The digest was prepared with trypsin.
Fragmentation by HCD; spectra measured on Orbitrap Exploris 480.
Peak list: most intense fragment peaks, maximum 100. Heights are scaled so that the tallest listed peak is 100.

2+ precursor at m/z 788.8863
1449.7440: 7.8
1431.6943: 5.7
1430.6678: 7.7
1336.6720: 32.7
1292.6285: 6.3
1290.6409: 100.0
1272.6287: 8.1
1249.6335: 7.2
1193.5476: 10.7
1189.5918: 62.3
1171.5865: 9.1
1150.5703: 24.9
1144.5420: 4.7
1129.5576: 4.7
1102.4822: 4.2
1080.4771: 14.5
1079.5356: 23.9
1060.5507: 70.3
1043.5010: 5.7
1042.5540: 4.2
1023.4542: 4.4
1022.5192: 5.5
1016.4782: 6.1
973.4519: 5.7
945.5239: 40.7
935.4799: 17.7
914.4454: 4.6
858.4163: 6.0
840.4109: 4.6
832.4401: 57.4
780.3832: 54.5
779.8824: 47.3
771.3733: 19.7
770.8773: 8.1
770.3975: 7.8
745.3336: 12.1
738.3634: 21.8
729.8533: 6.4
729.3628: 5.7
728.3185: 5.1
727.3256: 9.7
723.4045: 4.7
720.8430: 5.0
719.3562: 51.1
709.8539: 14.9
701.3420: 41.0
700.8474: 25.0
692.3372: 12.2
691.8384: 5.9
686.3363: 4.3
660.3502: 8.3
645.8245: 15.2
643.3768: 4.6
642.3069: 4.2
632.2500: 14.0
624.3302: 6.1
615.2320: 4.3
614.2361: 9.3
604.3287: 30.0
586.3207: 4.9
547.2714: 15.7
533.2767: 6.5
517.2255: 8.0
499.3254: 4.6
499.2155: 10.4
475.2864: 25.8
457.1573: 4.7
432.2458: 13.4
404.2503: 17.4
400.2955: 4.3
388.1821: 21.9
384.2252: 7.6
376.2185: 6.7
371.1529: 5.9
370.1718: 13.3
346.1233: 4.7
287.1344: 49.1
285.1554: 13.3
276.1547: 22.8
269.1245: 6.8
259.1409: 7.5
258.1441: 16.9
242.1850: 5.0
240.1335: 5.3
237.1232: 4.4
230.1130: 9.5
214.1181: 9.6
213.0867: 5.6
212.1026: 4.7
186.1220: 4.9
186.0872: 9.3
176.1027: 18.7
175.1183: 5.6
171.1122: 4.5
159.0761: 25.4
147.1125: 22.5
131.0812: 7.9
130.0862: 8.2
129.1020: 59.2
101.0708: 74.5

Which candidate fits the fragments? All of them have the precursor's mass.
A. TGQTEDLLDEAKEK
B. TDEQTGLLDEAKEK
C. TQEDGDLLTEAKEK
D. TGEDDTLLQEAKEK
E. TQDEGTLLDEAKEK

A. Count the b and y ions that match: 24 for A, 16 for B, 10 for C, 11 for D and 16 for E.

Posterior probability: 99%
Ions assigned:
101.0708: imm(Q)
129.1020: y1-H2O
130.0862: y1-NH3
131.0812: a2
147.1125: y1
159.0761: b2
186.0872: int GQ
212.1026: int QT-H2O
230.1130: int QT
258.1441: y2-H2O
259.1409: a3
269.1245: b3-H2O
276.1547: y2
287.1344: b3
346.1233: int TED
370.1718: b4-H2O
371.1529: b4-NH3
388.1821: b4
404.2503: y3
475.2864: y4
499.2155: b5-H2O
517.2255: b5
586.3207: y5-H2O
604.3287: y5
614.2361: b6-H2O
632.2500: b6
642.3069: b12-H2O(2+)
645.8245: y11(2+)
700.8474: y12-H2O(2+)
701.3420: y6-H2O
709.8539: y12(2+)
719.3562: y6
727.3256: b7-H2O
729.3628: y13-H2O(2+)
729.8533: y13-NH3(2+)
738.3634: y13(2+)
745.3336: b7
779.8824: parent-H2O(2+)
780.3832: parent-H2O(2+) M+1
832.4401: y7
840.4109: b8-H2O
858.4163: b8
945.5239: y8
973.4519: b9
1060.5507: y9
1102.4822: b10
1171.5865: y10-H2O
1189.5918: y10
1272.6287: y11-H2O
1290.6409: y11
1430.6678: b13